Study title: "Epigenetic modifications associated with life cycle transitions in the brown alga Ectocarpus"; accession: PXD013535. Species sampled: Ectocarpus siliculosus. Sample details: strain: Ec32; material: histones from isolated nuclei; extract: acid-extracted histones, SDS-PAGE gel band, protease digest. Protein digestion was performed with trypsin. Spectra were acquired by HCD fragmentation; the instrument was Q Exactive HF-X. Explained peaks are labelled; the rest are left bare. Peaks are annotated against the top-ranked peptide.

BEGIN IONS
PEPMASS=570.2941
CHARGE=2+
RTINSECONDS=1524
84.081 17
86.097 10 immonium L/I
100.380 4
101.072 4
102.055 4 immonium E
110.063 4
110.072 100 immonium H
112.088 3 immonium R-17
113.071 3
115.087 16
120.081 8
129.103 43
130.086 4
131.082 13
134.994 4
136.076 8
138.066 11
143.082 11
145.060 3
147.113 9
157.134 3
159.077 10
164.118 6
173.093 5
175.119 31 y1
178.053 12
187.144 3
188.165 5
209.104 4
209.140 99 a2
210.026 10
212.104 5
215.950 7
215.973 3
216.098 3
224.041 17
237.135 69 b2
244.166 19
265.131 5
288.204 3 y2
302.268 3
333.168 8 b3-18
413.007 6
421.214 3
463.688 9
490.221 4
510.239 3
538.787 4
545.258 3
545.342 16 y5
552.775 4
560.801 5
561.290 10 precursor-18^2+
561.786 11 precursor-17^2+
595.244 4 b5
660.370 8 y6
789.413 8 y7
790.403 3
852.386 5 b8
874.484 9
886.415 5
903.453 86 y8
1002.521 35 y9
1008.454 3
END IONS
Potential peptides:
- HVNEDSVAIR (prob. 0.99)
Modifications: none
Chemical formula: C47H78N16O17
Calculated monoisotopic mass: 1138.5731 Da
Bonds covered: 7 of 9
Species: Ectocarpus siliculosus
Neutral mass: 1138.574 Da